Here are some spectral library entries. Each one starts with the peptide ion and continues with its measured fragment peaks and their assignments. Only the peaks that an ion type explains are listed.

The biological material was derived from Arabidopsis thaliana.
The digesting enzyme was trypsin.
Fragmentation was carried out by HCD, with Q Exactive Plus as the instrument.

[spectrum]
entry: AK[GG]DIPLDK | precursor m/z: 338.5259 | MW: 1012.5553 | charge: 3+
m/z,INTENSITY [%],annotation
129.102,100.00,y1-H2O
130.086,54.79,y1-NH3
147.113,61.15,y1
236.642,41.92,y4^2
244.128,8.00,y2-H2O
262.139,64.08,y2
314.181,17.57,b2
375.224,32.43,y3
429.208,40.15,b3
472.273,81.24,y4
How sure: 99%

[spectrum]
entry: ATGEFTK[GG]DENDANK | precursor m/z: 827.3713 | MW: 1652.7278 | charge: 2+
m/z,INTENSITY [%],annotation
129.102,82.05,y1-H2O
147.113,64.92,y1
187.071,49.36,internal GE
212.103,48.08,b3-H2O
261.154,52.86,y2
332.192,72.73,y3
359.155,61.60,b4
690.301,56.18,y6
805.333,100.00,y7
818.864,90.09,p-NH3^2
1047.471,82.34,y8
1148.514,92.77,y9
1295.594,68.88,y10
How sure: 99%

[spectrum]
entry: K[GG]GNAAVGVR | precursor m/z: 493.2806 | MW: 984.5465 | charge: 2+
m/z,INTENSITY [%],annotation
112.088,8.86,imm R-NH3
158.093,10.07,y1-NH3
175.119,68.97,y1
300.168,18.00,b2
331.210,62.55,y3
414.214,13.93,b3
430.280,36.89,y4
484.283,28.17,p-H2O^2
484.775,37.17,p-NH3^2
501.316,62.99,y5
556.287,9.75,b5
572.354,52.81,y6
655.352,9.22,b6
686.395,77.87,y7
743.416,100.00,y8
How sure: 99%

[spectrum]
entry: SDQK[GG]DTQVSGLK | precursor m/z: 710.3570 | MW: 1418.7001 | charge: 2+
m/z,INTENSITY [%],annotation
101.071,30.88,imm Q
129.102,17.36,y1-H2O
130.086,10.29,y1-NH3
147.112,26.14,y1
203.066,14.80,b2
244.091,7.28,internal DQ
260.196,8.58,y2
313.115,7.46,b3-H2O
317.218,24.00,y3
331.124,12.82,b3
404.250,58.36,y4
503.318,12.54,y5
545.299,8.03,y9^2
573.263,16.85,b4
600.321,31.15,y10-H2O^2
600.818,66.50,y10-NH3^2
609.324,21.87,y10^2
631.378,9.33,y6
701.350,19.63,p-H2O^2
701.850,26.08,p-NH3^2
732.423,35.12,y7
847.451,100.00,y8
1089.580,34.58,y9
How sure: 99%

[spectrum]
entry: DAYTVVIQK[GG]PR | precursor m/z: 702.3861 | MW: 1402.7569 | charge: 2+
m/z,INTENSITY [%],annotation
101.071,1.59,imm Q
136.075,51.86,imm Y
159.076,5.45,a2
173.128,5.16,internal TV-CO
175.118,4.43,y1
183.112,1.22,internal TV-H2O
185.164,1.72,internal VI-CO
187.071,8.78,b2
201.123,6.85,internal TV
207.112,1.28,internal AY-CO
213.159,1.14,internal VI
235.106,1.22,internal AY
237.122,3.44,internal YT-CO
242.148,1.53,internal IQ
247.107,8.48,internal YT-H2O
265.118,7.37,internal YT
272.171,20.42,y2
300.191,3.48,internal TVV
318.142,2.08,internal AYT-H2O
336.153,1.70,internal AYT
346.174,4.40,internal YTV-H2O
350.134,17.72,b3
364.185,1.70,internal YTV
378.228,1.32,y5^2
423.185,1.90,a4
427.763,2.31,y6^2
433.171,40.84,b4-H2O
451.182,19.64,b4
463.250,1.73,internal YTVV
477.294,1.48,y7^2
484.288,1.23,internal IQK[GG]
514.308,20.61,y3
522.255,2.45,a5
527.819,1.97,y8^2
532.239,31.03,b5-H2O
550.250,9.97,b5
583.356,1.29,internal VIQK[GG]
600.351,3.28,y9-H2O^2
609.356,2.40,y9^2
621.322,1.44,a6
624.352,2.31,y4-H2O
625.342,2.04,y4-NH3
631.308,6.17,b6-H2O
642.367,39.45,y4
649.318,7.92,b6
693.382,7.98,p-H2O^2
738.422,1.59,y5-NH3
744.388,1.59,b7-H2O
755.451,66.55,y5
762.406,1.91,b7
837.493,2.76,y6-NH3
854.519,100.00,y6
953.588,36.79,y7
1054.635,29.44,y8
1217.696,2.63,y9
How sure: 99%

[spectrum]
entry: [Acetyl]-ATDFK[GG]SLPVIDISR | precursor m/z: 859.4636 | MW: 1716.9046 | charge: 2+
m/z,INTENSITY [%],annotation
114.054,2.86,b1
120.080,27.32,imm F
175.118,14.58,y1
197.090,3.49,b2-H2O
215.101,3.40,b2
262.149,12.66,y2
312.116,15.11,b3-H2O
330.128,23.22,b3
375.233,13.02,y3
425.250,4.66,internal K[GG]SL-H2O
443.260,10.37,internal K[GG]SL
477.191,9.41,b4
490.259,15.42,y4
505.237,6.41,internal DFK[GG]
590.324,3.57,internal FK[GG]SL
603.345,8.81,y5
606.285,10.46,internal TDFK[GG]
621.364,7.17,y10^2
694.891,7.67,y11^2
701.314,4.92,b5-H2O
702.403,3.27,y6
719.329,4.43,b5
799.463,100.00,y7
802.936,12.67,y13^2
850.450,6.26,p-H2O^2
901.431,3.77,b7-H2O
912.546,20.65,y8
999.578,70.12,y9
1241.718,17.08,y10
1388.784,3.27,y11
How sure: 99%